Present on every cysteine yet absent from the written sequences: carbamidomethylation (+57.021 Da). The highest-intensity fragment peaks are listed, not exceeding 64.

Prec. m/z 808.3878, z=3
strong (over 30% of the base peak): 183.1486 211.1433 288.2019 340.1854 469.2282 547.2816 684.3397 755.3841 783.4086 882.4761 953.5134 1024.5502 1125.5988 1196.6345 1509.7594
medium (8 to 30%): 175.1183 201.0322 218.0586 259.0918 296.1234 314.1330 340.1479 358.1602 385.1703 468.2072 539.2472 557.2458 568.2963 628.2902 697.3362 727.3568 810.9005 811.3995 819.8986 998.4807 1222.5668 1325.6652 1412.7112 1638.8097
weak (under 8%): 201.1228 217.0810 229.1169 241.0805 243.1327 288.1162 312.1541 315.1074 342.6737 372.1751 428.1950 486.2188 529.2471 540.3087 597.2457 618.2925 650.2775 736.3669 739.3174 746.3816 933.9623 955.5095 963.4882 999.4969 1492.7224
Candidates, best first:
1. GCPIEEVEPSEATAAVVHGSDLR | very high
Mods: only the fixed ones | Molecular formula: C101H163N29O38S | Matched intensity: 89% | Backbone bonds with an ion: 18 of 22 | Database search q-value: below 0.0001 | Order taken from the database: G1-C2, E6-V7, G19-D21
Annotated peaks:
ion	m/z
y1	175.1183
y2	288.2019
y5	547.2816
y6	684.3397
y6++	342.6737
y7	783.4086
y8	882.4761
y9	953.5134
y10	1024.5502
y11	1125.5988
y12	1196.6345
y13	1325.6652
y14	1412.7112
y15	1509.7594
y15++	755.3841
y16	1638.8097
y16++	819.8986
y18++	933.9623
y19++	998.4807
b2	218.0586
b3	315.1074
b4	428.1950
y15-NH3	1492.7224
y15-H2O++	746.3816
y16-H2O++	810.9005
y16-NH3++	811.3995
PI-CO internal	183.1486
EV-CO internal	201.1228
PI internal	211.1433
SE internal	217.0810
EV internal	229.1169
EE-H2O internal	241.0805
IE internal	243.1327
EE internal	259.0918
SEA internal	288.1162
EPS-H2O internal	296.1234
EPS internal	314.1330
EEV-H2O internal	340.1479
PIE internal	340.1854
EEV internal	358.1602
IEE internal	372.1751
PSEA internal	385.1703
PIEE internal	469.2282
PSEAT internal	486.2188
PIEEV internal	568.2963
PIEEVE internal	697.3362

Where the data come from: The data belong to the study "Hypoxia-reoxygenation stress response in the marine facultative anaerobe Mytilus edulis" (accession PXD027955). Sample organism: Mytilus edulis. Recorded for this sample: material: digestive gland mitochondria; extract: phosphoprotein enrichment; treatment: hypoxia-reoxygenation (10 min anoxia, 15 min reoxygenation). Protease for the digest: trypsin. Measured on Q Exactive.